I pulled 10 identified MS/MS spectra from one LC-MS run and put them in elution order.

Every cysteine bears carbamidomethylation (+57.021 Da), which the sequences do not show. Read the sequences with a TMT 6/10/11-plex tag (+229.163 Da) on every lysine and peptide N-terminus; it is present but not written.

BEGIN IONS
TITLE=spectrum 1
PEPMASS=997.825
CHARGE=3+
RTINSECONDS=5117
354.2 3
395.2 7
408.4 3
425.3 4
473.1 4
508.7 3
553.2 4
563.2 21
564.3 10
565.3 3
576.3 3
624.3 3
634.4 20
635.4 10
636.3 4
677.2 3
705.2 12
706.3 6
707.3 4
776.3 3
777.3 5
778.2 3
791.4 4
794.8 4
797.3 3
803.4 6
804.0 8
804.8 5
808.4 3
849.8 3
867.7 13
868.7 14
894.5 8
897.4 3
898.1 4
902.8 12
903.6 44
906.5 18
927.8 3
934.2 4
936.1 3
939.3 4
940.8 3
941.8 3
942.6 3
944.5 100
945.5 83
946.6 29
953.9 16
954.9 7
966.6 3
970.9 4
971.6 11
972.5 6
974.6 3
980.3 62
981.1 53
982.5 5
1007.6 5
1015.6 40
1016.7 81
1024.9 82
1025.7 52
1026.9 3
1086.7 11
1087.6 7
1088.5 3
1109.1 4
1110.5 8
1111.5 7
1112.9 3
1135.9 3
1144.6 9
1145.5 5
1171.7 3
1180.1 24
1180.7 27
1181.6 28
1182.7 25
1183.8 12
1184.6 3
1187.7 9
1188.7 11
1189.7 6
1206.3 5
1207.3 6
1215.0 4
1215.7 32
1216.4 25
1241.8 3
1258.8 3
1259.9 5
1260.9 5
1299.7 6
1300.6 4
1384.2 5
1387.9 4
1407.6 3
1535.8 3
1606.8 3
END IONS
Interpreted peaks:
  395.2 y(4)
  563.2 y(6)
  634.4 y(7)
  705.2 y(8)
  776.3 y(9)
  944.5 y(11)
  1015.6 y(12)
  1086.7 y(13)
  1187.7 y(14)
  1258.8 y(15)
  576.3 b(3)
  677.2 b(4)
  791.4 b(5)
  1110.5 b(7)
  1181.6 b(8)
  867.7 b(13)(2+)
  902.8 b(14)(2+)
  953.9 b(15)(2+)
  1024.9 b(17)(2+)
  980.3 b(16)-H2O(2+)
  564.3 y(6) 13C
  635.4 y(7) 13C
  706.3 y(8) 13C
  1087.6 y(13) 13C
  1182.7 b(8) 13C
Potential peptides:
#1 QM(+15.99)ATNW(+3.99)EAPQQAQATAAPAAAAPAPAAH, 85%
PTMs: oxidation on M2 and oxidation to kynurenine on W6
Elemental formula: C125[13C]4H200N37[15N]O42S
Monoisotopic mass: 2990.4508 Da

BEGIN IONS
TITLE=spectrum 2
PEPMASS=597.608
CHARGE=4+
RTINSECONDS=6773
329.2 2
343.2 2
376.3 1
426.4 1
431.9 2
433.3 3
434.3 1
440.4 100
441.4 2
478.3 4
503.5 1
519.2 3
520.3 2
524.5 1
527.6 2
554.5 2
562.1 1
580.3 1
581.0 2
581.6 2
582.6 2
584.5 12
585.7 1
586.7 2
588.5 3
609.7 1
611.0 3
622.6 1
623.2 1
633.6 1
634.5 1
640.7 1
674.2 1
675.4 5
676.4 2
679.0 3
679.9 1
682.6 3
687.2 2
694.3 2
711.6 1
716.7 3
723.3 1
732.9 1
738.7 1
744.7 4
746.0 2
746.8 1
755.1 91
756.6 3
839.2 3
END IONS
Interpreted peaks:
  440.4 y(8)(2+)
  611.0 y(11)(2+)
  682.6 y(19)(3+)
  584.5 b(4)
  755.1 b(12)(2+)
  839.2 b(14)(2+)
Potential peptides:
#1 ILGATNRPDILDPAILRPGR, 90%
PTMs: only the fixed ones
Elemental formula: C103[13C]4H184N31[15N]O29
Monoisotopic mass: 2386.4012 Da

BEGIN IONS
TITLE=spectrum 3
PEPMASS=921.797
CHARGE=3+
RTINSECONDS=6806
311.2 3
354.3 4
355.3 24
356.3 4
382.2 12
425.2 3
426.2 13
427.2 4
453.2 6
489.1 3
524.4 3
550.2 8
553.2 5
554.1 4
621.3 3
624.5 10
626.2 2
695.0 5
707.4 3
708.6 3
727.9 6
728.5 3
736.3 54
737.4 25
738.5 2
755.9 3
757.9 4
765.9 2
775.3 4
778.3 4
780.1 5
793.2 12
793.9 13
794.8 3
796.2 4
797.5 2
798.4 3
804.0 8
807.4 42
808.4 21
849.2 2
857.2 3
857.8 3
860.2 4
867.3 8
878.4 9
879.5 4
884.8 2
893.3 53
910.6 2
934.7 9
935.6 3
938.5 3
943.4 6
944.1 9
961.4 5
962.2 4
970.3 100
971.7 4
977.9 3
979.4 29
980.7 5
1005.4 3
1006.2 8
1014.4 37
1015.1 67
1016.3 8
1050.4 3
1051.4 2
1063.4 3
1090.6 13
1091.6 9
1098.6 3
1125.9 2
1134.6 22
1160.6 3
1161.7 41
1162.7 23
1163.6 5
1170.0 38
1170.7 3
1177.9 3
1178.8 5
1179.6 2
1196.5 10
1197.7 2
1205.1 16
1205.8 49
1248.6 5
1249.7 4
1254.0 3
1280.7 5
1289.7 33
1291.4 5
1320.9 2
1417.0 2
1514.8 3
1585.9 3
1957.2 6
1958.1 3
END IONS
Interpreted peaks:
  355.3 y(4)
  426.2 y(5)
  736.3 y(9)
  807.4 y(10)
  878.4 y(11)
  979.4 y(12)
  1050.4 y(13)
  489.1 b(2)
  775.3 b(5)
  961.4 b(6)
  1090.6 b(7)
  1161.7 b(8)
  1514.8 b(11)
  893.3 b(14)(2+)
  1014.4 b(17)(2+)
  1098.6 b(19)(2+)
  1170.0 b(21)(2+)
  1205.1 b(22)(2+)
  550.2 y(7)-H2O
  621.3 y(8)-H2O
  934.7 b(15)-H2O(2+)
  970.3 b(16)-H2O(2+)
  1196.5 b(22)-H2O(2+) or b(22)-NH3(2+)
  356.3 y(4) 13C
  427.2 y(5) 13C
  737.4 y(9) 13C
  808.4 y(10) 13C
  879.5 y(11) 13C
  1051.4 y(13) 13C
  1091.6 b(7) 13C
  1162.7 b(8) 13C
Potential peptides:
#1 QMATNWEAPQQAQATAAPAAAAPAPA, 98%
PTMs: only the fixed ones
Elemental formula: C117[13C]4H188N33[15N]O38S
Monoisotopic mass: 2762.3649 Da

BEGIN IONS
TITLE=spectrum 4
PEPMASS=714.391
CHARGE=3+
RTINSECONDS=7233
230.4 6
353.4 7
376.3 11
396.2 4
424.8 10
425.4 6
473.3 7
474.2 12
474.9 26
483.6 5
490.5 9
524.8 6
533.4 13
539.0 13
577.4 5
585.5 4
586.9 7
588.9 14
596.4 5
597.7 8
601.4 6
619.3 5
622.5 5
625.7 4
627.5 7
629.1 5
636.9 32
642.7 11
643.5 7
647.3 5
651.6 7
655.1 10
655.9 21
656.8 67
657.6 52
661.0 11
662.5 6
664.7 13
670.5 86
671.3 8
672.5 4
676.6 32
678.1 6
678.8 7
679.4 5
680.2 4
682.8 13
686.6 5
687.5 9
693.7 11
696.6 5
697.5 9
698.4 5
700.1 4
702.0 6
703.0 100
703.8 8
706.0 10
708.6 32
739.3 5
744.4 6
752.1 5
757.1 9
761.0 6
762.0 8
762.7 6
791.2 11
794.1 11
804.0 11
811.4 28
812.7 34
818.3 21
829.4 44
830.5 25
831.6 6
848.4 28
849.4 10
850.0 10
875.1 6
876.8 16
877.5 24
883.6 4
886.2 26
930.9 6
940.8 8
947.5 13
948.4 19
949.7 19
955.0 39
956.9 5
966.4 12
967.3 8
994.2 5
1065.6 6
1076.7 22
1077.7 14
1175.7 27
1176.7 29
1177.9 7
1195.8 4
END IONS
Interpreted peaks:
  619.3 y(5)
  829.4 y(7)
  966.4 y(8)
  1065.6 y(9)
  533.4 y(9)(2+)
  647.3 y(11)(2+)
  818.3 y(15)(2+)
  875.1 y(16)(2+)
  577.4 b(3)
  848.4 b(6)
  947.5 b(7)
  1076.7 b(8)
  539.0 b(8)(2+)
  1175.7 b(9)
  656.8 b(10)(2+)
  762.0 b(12)(2+)
  812.7 b(13)(2+)
  886.2 b(14)(2+)
  955.0 b(15)(2+)
  636.9 b(15)(3+)
  670.5 b(16)(3+)
  811.4 y(7)-H2O
  708.6 parent-H2O(3+)
  849.4 b(6) 13C
  967.3 y(8) 13C
  1077.7 b(8) 13C
Potential peptides:
#1 YIATLGVEVHPLTFHTN, 99%
PTMs: only the fixed ones
Elemental formula: C97[13C]4H154N23[15N]O27
Monoisotopic mass: 2140.1520 Da

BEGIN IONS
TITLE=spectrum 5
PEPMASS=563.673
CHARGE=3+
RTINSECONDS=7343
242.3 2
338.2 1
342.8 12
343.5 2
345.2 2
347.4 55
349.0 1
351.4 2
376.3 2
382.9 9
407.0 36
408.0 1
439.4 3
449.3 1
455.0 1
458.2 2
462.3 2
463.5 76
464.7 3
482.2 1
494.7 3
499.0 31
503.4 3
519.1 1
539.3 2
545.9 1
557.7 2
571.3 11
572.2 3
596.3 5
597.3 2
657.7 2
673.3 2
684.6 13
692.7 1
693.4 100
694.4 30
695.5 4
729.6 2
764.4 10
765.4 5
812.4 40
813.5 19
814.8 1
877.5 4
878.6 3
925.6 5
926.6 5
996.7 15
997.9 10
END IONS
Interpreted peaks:
  596.3 y(6)
  693.4 y(7)
  347.4 y(7)(2+)
  764.4 y(8)
  382.9 y(8)(2+)
  877.5 y(9)
  439.4 y(9)(2+)
  503.4 y(10)(2+)
  458.2 b(2)
  571.3 b(3)
  684.6 b(4)
  342.8 b(4)(2+)
  812.4 b(5)
  407.0 b(5)(2+)
  925.6 b(6)
  463.5 b(6)(2+)
  996.7 b(7)
  499.0 b(7)(2+)
  729.6 b(12)(2+)
  557.7 parent-H2O(3+)
  572.2 b(3) 13C
  597.3 y(6) 13C
  694.4 y(7) 13C
  765.4 y(8) 13C
  813.5 b(5) 13C
  878.6 y(9) 13C
Potential peptides:
#1 LN(+0.98)LLQLAPGGHLGR, 95%
PTMs: deamidation on N2
Elemental formula: C73[13C]4H130N21[15N]O20
Monoisotopic mass: 1687.9936 Da

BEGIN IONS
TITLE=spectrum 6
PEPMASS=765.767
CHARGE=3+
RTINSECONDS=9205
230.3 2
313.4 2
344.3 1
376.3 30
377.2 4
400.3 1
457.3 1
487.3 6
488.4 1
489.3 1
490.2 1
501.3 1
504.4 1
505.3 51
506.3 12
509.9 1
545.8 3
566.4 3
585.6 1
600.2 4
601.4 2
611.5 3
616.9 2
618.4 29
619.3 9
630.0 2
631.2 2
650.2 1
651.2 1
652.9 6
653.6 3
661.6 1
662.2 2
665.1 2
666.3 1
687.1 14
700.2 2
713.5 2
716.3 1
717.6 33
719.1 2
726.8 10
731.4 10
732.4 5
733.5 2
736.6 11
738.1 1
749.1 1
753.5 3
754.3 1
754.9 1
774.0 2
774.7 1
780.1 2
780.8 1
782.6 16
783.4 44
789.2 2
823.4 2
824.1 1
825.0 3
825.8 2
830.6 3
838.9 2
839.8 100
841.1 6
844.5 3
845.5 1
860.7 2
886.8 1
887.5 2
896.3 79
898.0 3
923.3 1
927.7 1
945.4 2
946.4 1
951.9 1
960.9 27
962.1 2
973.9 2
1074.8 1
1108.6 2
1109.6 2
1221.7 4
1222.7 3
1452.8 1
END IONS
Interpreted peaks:
  376.3 y(1)
  505.3 y(2)
  618.4 y(3)
  731.4 y(4)
  844.5 y(5)
  898.0 y(14)(2+)
  1108.6 b(9)
  1221.7 b(10)
  611.5 b(10)(2+)
  726.8 b(12)(2+)
  782.6 b(13)(2+)
  839.8 b(14)(2+)
  896.3 b(15)(2+)
  960.9 b(16)(2+)
  860.7 y(13)-H2O(2+)
  545.8 b(9)-H2O(2+)
  652.9 b(11)-H2O(2+)
  717.6 b(12)-H2O(2+)
  774.0 b(13)-H2O(2+)
  377.2 y(1) 13C
  506.3 y(2) 13C
  619.3 y(3) 13C
  732.4 y(4) 13C
  845.5 y(5) 13C
  1222.7 b(10) 13C
Potential peptides:
#1 GITGQDGSYLTELLLEK, 99%
PTMs: only the fixed ones
Elemental formula: C97[13C]8H173N21[15N]2O33
Monoisotopic mass: 2294.2775 Da

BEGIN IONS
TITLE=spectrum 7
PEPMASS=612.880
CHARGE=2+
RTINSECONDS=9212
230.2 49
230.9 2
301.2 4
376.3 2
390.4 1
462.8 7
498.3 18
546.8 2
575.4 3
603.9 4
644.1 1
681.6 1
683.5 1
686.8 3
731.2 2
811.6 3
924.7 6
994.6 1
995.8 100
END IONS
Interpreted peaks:
  230.2 y(3)
  301.2 y(4)
  683.5 b(4)
  811.6 b(5)
  924.7 b(6)
  995.8 b(7)
  603.9 parent-H2O(2+)
Potential peptides:
#1 LNLLQLAPGG, 90%
PTMs: only the fixed ones
Elemental formula: C53[13C]4H98N13[15N]O15
Monoisotopic mass: 1223.7441 Da

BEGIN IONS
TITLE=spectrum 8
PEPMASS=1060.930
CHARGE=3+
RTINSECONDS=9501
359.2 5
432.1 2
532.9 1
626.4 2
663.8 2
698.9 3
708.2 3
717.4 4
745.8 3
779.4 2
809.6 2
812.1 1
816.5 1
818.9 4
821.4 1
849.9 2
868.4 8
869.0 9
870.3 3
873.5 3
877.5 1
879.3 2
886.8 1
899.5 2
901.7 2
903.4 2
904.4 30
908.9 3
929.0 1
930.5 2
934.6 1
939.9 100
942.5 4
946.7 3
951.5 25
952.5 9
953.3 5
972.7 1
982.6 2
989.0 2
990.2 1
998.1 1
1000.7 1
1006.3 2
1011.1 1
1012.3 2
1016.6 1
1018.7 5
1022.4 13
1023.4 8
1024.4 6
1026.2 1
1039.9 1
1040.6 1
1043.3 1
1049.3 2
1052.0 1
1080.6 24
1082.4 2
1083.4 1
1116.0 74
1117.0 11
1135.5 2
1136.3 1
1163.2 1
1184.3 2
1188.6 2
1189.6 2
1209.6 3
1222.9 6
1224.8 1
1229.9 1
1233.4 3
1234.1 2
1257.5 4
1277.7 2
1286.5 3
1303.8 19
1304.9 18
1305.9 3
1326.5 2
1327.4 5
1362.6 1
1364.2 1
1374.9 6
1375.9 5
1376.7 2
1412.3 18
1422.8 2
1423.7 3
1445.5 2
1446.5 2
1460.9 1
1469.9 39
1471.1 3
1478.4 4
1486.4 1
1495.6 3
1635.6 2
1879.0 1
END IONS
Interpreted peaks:
  359.2 y(3)
  951.5 y(9)
  1022.4 y(10)
  1303.8 y(13)
  1374.9 y(14)
  818.9 b(10)(2+)
  868.4 b(11)(2+)
  904.4 b(12)(2+)
  939.9 b(13)(2+)
  1080.6 b(16)(2+)
  1116.0 b(17)(2+)
  1412.3 b(23)(2+)
  1188.6 y(12)-H2O
  952.5 y(9) 13C
  1023.4 y(10) 13C
  1189.6 y(12)-H2O 13C
  1304.9 y(13) 13C
  1375.9 y(14) 13C
Potential peptides:
#1 KLIGDNNLYFVAAPALAPPEVAVDPQ, 99%
PTMs: only the fixed ones
Elemental formula: C142[13C]8H236N32[15N]2O41
Monoisotopic mass: 3179.7636 Da

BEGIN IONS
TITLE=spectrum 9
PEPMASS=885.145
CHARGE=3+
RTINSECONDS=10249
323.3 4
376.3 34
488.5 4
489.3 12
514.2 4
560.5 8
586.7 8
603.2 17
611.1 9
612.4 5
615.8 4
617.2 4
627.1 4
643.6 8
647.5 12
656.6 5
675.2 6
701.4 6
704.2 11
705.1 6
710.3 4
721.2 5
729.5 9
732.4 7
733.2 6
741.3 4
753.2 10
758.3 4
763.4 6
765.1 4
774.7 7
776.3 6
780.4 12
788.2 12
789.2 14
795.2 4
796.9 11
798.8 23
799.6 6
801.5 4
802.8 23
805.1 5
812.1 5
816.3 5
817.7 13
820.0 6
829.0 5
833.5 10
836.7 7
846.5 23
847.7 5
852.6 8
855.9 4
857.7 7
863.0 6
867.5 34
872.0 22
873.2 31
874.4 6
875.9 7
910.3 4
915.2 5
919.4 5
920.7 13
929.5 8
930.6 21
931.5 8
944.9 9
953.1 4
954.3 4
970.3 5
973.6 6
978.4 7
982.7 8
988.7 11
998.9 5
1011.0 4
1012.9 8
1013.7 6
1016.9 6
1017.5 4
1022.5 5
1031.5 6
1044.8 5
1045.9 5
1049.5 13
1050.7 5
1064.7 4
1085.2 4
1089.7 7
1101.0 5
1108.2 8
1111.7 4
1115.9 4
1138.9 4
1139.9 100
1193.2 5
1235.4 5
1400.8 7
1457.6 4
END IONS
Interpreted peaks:
  376.3 y(1)
  489.3 y(2)
  603.2 y(3)
  833.5 y(5)
  920.7 y(6)
  1049.5 y(7)
  704.2 b(4)
  817.7 b(5)
  930.6 b(6)
  1400.8 b(10)
  729.5 b(11)(2+)
  802.8 b(12)(2+)
  867.5 b(13)(2+)
  1139.9 b(18)(2+)
  705.1 b(4) 13C
  931.5 b(6) 13C
Potential peptides:
#1 TMLELLNQLDGFESTQ(+0.98)NIK, 90%
#2 TMLELLNQLDGFESTQN(+0.98)IK, 10%
Same sequence; the site is what is uncertain.
PTMs: deamidation on Q16
Elemental formula: C111[13C]8H195N25[15N]2O38S
Monoisotopic mass: 2652.4086 Da

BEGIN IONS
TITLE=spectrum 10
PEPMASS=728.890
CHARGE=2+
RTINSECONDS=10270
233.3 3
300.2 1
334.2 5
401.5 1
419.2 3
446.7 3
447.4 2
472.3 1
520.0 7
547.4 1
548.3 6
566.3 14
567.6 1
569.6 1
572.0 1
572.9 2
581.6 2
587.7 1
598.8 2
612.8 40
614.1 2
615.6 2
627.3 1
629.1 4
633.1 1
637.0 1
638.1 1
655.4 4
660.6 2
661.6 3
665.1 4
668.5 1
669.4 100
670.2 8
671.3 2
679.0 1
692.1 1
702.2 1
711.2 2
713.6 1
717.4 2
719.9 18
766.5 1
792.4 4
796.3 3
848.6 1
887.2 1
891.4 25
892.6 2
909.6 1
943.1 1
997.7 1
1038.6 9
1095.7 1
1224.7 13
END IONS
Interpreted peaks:
  233.3 y(2)
  419.2 y(4)
  566.3 y(5)
  796.3 y(7)
  661.6 b(4)
  792.4 b(5)
  891.4 b(6)
  1038.6 b(7)
  1224.7 b(9)
  719.9 parent-H2O(2+)
  892.6 b(6) 13C
Potential peptides:
#1 GNFIMVFGEIT, 99%
PTMs: only the fixed ones
Elemental formula: C65[13C]4H106N13[15N]O18S
Monoisotopic mass: 1455.7635 Da

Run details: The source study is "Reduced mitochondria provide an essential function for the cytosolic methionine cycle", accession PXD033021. Species of origin: Paratrimastix pyriformis. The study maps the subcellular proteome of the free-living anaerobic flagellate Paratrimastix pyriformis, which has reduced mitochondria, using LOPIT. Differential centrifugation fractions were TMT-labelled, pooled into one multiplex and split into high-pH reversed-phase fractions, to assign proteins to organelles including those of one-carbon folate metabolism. Sample details: material: cells; tmt channels: differential centrifugation subcellular fractions (LOPIT). The proteins had been digested by trypsin. Acquired on Orbitrap Fusion with CID. The fragment scans are low resolution (about ±0.5 m/z).